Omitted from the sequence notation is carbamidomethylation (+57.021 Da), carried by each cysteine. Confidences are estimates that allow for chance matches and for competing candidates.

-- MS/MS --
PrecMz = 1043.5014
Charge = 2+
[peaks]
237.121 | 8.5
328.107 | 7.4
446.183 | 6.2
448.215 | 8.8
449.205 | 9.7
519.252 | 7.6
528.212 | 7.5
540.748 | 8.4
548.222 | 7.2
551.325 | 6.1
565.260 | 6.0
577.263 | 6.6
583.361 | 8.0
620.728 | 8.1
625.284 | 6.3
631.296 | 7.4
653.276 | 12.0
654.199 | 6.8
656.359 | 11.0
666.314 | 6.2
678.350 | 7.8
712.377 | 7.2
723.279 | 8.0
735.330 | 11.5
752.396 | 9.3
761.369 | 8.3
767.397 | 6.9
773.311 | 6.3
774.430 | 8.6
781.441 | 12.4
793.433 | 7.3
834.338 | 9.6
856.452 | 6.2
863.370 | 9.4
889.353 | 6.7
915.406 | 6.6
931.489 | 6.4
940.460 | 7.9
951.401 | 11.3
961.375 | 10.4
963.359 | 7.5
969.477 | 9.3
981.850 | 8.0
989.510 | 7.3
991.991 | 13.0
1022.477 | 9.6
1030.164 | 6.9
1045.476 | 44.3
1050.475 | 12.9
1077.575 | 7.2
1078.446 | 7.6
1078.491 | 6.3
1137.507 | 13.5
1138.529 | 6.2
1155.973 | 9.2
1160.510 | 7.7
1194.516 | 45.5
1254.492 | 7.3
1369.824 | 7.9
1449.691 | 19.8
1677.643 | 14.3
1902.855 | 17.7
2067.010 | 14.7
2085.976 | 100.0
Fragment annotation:
| m/z | ion |
|---|---|
| 1194.52 | y11 |
| 1137.51 | y10 |
| 1050.48 | y9 |
| 735.33 | y6 |
| 951.40 | y8 |
| 449.21 | b4-H2O |
| 577.26 | b5-H2O |
| 931.49 | b9-H2O |
| 666.31 | b6 |
ID: TTTYQALLGSVDTEQDSTR (0.90)
Modifications: none | Formula: C86H140N24O36 | Calculated monoisotopic mass: 2084.9862 Da | Mass error: +1.0 ppm | Explained intensity: 17% | Bonds covered: 6 of 18 | Protein match: Neutral alpha-glucosidase C (Ganc, Q8BVW0) | Taxon: Mus musculus | Observed mass: 2084.988 Da | Order not shown by the fragments: T1-A6, D12-T13, E14-R19

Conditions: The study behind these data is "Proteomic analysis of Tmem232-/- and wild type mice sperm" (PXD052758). Organism: Mus musculus. Conditions of this sample: material: sperm from caudal epididymis; time: 8 weeks old; multiplexed genotypes: Tmem232 knockout and wild type. Cleaved with trypsin. The measurements were made on timsTOF Pro. Fragments with a clear isotope pattern were recalculated as singly charged ions.